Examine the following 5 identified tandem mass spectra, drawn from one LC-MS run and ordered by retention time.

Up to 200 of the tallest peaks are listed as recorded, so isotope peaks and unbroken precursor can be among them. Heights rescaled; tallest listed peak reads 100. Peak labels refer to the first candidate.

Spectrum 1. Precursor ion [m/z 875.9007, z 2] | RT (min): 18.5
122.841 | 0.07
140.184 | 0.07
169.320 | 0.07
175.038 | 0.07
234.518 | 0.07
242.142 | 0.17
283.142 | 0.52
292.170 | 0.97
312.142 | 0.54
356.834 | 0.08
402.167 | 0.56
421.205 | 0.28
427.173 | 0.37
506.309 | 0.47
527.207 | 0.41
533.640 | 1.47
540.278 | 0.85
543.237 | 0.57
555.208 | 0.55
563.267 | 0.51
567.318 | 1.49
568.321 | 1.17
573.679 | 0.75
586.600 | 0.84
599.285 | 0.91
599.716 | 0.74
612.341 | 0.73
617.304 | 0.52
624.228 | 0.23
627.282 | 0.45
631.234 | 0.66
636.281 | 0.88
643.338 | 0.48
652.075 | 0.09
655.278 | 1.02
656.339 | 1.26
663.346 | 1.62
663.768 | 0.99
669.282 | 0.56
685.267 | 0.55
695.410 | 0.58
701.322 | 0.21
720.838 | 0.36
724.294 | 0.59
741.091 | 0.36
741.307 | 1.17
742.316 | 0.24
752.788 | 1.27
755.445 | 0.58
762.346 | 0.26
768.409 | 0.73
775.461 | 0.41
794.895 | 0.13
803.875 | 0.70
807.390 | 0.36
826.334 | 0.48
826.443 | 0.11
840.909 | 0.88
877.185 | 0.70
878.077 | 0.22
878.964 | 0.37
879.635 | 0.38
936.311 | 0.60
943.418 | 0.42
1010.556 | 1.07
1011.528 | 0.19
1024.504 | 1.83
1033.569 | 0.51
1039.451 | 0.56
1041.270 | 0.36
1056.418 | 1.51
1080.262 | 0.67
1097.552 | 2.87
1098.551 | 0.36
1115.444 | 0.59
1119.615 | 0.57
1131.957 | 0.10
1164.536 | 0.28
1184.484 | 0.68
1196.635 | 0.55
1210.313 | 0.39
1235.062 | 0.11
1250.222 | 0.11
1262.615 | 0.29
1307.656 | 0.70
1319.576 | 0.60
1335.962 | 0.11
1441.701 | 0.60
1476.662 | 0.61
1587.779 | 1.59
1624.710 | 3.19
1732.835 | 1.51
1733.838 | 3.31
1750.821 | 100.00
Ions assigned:
y4	567.318
y5 +K	695.410
y9	1097.552
y10 +V	1196.635
y11++ +E	663.346
y12++ +D	720.838
y13 +F	1587.779
b4	555.208
b6 +VS	741.307
b9 +GEE	1056.418
y9-H2O++	540.278
y11-H2O	1307.656
b5-H2O	636.281
a2	283.142
prec	1750.821
y4 isotope	568.321
b6 isotope	742.316
y9 isotope	1098.551
ID: YFDEVSGEEKYKEK (0.90)
Cleavages seen: 8 of 13; Neutral mass: 1749.787 Da

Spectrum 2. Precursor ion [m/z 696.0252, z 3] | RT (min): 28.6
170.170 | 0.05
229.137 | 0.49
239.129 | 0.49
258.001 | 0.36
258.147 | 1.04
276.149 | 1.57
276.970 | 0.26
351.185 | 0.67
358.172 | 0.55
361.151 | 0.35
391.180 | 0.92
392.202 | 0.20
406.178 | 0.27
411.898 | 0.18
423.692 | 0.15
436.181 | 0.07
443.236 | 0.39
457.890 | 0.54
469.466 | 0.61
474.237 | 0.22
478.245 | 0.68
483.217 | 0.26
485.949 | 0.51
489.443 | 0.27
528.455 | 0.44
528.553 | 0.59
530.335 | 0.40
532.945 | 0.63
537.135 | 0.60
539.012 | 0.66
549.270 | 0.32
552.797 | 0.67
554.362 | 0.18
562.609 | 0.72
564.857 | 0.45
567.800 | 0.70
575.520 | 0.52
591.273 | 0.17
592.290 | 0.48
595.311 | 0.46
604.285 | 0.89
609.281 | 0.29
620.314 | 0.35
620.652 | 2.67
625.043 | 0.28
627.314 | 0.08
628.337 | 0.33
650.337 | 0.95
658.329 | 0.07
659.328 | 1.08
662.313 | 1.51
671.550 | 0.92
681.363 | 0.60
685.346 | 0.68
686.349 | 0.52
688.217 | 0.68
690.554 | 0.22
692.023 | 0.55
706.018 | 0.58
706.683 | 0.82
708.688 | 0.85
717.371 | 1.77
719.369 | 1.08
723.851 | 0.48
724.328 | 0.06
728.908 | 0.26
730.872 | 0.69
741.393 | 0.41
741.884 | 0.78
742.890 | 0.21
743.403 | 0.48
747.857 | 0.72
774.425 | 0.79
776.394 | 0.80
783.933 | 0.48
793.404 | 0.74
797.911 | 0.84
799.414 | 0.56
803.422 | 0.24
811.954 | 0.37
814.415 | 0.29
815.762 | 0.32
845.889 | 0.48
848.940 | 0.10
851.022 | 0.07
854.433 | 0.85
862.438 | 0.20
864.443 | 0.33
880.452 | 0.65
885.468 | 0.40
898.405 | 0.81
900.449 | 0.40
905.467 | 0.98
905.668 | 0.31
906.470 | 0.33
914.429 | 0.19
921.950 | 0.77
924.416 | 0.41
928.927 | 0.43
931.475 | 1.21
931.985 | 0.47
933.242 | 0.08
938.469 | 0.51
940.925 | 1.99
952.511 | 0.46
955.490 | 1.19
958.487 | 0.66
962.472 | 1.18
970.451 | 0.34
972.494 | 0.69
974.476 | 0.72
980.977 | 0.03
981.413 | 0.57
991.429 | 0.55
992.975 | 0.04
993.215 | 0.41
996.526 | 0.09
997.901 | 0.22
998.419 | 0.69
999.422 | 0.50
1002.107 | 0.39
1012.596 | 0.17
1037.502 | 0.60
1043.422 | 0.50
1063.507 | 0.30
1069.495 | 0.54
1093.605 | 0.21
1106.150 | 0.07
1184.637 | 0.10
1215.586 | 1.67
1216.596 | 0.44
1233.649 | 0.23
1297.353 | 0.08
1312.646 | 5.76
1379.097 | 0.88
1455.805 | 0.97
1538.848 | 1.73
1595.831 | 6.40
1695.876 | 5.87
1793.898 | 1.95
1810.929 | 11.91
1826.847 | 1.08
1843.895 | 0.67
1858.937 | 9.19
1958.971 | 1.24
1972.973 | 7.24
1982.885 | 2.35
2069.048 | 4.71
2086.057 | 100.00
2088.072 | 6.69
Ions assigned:
y2 +EK	276.149
y3 +D	391.180
y5 +NV	604.285
y6 +L	717.371
y7 +H	854.433
y8 +T	955.490
y8++	478.245
y10 +PY	1215.586
y11 +P	1312.646
y14++ +GPK	797.911
y16 +YT	1858.937
y16+++	620.314
y17 +N	1972.973
y17+++	658.329
b5	549.270
b7 +PK	774.425
b12++	685.346
b13++ +L	741.884
b15 +NV	1695.876
b16 +D	1810.929
y2-H2O	258.147
y8-NH3	938.469
b4-H2O	474.237
b16-NH3	1793.898
prec	2086.057
int(PPY)	358.172
int(NYTG)	436.181
y10 isotope	1216.596
ID: INYTGPKPPYTHLNVDEK (0.90)
Cleavages seen: 12 of 17; Taxon: Flavobacterium johnsoniae; Neutral mass: 2085.054 Da

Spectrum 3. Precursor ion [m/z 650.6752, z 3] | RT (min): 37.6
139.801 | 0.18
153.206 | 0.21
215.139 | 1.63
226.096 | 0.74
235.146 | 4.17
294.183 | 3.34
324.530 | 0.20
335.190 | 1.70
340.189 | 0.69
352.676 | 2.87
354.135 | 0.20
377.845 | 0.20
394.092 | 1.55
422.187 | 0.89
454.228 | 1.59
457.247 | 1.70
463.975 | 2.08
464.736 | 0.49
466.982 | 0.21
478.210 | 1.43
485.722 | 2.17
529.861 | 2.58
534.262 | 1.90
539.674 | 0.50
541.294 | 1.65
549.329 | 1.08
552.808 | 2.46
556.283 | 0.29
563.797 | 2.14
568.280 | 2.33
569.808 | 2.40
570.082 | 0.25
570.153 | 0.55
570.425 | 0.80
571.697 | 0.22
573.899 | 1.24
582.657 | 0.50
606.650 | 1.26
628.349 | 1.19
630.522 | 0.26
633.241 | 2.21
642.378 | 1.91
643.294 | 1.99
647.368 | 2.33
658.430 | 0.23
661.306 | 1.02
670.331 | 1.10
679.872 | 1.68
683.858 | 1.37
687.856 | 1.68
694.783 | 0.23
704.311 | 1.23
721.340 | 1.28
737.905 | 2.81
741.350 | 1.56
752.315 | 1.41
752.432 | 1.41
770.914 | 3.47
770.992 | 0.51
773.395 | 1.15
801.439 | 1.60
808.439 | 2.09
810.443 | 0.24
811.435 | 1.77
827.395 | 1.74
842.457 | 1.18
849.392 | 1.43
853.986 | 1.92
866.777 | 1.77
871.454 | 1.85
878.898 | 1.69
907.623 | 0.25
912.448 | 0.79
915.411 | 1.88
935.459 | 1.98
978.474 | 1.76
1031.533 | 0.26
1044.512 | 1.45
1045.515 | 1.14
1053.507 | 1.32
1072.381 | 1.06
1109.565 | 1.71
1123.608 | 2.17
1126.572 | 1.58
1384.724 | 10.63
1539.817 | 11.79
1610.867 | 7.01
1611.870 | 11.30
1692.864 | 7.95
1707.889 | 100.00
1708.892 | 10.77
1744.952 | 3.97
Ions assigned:
y2 +FK	294.183
y3 +Y	457.247
y9	1126.572
y9++	563.797
y13	1539.817
y14 +A	1610.867
y15 +P	1707.889
b3 +ELP	340.189
y4-H2O	568.280
y9-NH3	1109.565
y11-NH3++	683.858
a2	215.139
y14 isotope	1611.870
y15 isotope	1708.892
ID: ELPAGVEKPTQTLEYFK (0.90)
Cleavages seen: 6 of 16; Taxon: Flavobacterium johnsoniae; Neutral mass: 1949.004 Da

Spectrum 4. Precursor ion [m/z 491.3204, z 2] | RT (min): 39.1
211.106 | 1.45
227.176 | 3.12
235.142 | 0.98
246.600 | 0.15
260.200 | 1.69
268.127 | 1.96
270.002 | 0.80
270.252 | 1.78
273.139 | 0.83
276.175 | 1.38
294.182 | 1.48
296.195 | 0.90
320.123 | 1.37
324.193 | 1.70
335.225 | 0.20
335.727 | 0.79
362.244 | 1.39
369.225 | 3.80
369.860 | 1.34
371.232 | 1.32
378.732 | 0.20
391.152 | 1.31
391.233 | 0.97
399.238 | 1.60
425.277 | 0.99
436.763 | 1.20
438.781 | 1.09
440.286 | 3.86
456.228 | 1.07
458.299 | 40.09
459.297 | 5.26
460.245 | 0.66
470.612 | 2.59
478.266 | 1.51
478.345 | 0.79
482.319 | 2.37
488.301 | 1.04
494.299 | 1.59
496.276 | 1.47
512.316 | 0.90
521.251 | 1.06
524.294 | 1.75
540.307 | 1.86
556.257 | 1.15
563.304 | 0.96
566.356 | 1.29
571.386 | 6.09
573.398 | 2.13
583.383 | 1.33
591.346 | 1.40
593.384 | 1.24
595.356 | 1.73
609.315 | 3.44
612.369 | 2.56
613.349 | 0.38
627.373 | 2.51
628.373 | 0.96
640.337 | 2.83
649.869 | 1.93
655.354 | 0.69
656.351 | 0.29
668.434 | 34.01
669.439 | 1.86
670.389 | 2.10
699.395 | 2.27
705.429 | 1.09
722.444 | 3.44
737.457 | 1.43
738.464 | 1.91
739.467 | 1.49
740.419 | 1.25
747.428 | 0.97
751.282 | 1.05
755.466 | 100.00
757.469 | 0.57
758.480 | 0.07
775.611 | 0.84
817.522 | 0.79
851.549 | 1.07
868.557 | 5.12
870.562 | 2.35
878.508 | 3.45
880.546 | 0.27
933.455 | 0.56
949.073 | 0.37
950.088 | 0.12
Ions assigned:
y2 +IK	260.200
y4 +PT	458.299
y5 +I	571.386
y6 +P	668.434
y7 +S	755.466
y8 +L	868.557
b2 +LL	227.176
b7	722.444
y4-H2O	440.286
y7-H2O	737.457
y7-H2O++	369.225
b3-H2O	296.195
b8-H2O	817.522
prec-H2O++	482.319
int(IPTI)	425.277
y6 isotope	669.439
ID: LLSPIPTIK (0.99)
Cleavages seen: 6 of 8; Taxon: Flavobacterium johnsoniae; Neutral mass: 980.626 Da

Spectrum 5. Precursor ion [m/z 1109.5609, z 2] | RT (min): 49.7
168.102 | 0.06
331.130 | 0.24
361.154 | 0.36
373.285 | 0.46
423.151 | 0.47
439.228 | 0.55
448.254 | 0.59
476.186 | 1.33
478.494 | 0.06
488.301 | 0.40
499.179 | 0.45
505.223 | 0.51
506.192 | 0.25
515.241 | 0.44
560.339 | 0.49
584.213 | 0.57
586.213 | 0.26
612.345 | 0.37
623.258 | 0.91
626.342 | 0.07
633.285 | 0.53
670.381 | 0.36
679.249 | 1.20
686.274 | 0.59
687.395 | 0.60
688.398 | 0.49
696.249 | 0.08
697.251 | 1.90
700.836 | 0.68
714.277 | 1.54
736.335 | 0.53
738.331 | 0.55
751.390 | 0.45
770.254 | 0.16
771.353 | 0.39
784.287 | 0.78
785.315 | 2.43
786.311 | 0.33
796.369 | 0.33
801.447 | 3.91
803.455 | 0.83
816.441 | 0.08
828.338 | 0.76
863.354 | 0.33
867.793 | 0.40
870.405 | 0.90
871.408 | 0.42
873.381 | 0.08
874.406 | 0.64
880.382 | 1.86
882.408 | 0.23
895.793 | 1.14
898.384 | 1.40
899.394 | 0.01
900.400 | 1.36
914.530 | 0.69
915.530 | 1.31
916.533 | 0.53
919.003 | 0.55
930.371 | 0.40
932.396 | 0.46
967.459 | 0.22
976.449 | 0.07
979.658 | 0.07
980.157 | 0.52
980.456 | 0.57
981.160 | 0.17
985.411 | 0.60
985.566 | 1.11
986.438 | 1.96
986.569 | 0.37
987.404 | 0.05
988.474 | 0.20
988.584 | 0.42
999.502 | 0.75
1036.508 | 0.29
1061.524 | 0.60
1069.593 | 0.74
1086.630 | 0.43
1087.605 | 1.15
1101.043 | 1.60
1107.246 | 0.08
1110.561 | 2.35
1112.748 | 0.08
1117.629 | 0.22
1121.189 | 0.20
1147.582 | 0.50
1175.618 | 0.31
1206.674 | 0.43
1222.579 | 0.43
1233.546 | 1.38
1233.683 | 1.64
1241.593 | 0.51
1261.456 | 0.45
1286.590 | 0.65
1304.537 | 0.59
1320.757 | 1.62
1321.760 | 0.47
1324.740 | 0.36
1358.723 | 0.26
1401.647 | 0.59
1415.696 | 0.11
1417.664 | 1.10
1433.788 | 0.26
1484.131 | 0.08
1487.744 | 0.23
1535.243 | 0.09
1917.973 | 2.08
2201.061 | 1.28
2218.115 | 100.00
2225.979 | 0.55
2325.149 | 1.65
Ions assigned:
y3 +LLK	373.285
y4 +D	488.301
y6 +QA	687.395
y7 +N	801.447
y8 +I	914.530
y9 +A	985.566
y10 +T	1086.630
y11 +F	1233.683
y13 +LS	1433.788
y18++	999.502
b4	499.179
b5 +S	586.213
b6 +Q	714.277
b7 +A	785.315
b8 +L	898.384
b11 +SFT	1233.546
b13 +AI	1417.664
y6-NH3	670.381
y10-NH3	1069.593
b6-NH3	697.251
b8-H2O	880.382
a6	686.274
a8	870.405
prec-NH3++	1101.043
prec	2218.115
y6 isotope	688.398
a8 isotope	871.408
b8 isotope	899.394
y9 isotope	986.569
ID: YGYDSQALSFTAINQADLLK (0.90)
Cleavages seen: 14 of 19; Taxon: Flavobacterium johnsoniae; Neutral mass: 2217.107 Da

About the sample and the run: The sample under study is from Flavobacterium johnsoniae. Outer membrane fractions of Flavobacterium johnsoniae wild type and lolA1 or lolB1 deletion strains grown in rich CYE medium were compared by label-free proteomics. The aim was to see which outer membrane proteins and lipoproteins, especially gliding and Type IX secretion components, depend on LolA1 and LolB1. Enzyme: trypsin. Data acquired on timsTOF Pro.